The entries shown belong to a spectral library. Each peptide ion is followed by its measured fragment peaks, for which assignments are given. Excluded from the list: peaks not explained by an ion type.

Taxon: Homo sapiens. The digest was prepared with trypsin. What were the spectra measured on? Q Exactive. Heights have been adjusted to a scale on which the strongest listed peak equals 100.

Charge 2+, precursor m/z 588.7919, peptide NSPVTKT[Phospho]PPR
(169.134 19) "int PV-CO",
(174.088 19) "a2",
(175.120 10) "y1",
(197.129 12) "int PV",
(202.082 13) "b2",
(230.150 9) "int TK",
(281.124 3) "b3-H2O",
(282.107 2) "b3-NH3",
(298.177 6) "int PVT",
(299.135 5) "b3",
(351.213 4) "y3-H2O",
(369.225 100) "y3",
(390.195 4) "y6^2",
(426.271 6) "int PVTK",
(439.267 31) "y8-H3PO4^2",
(452.262 34) "y4-H3PO4",
(479.250 3) "y8-H2O^2",
(482.782 6) "y9-H3PO4^2",
(488.255 53) "y8^2",
(531.773 10) "y9^2",
(539.805 14) "precursor-H3PO4^2",
(580.281 3) "precursor-NH3^2",
(580.358 6) "y5-H3PO4",
(678.334 3) "y5",
(681.405 23) "y6-H3PO4",
(710.389 10) "b7-H3PO4",
(779.386 16) "y6",
(877.525 25) "y8-H3PO4",
(975.506 11) "y8"
Probability: 99%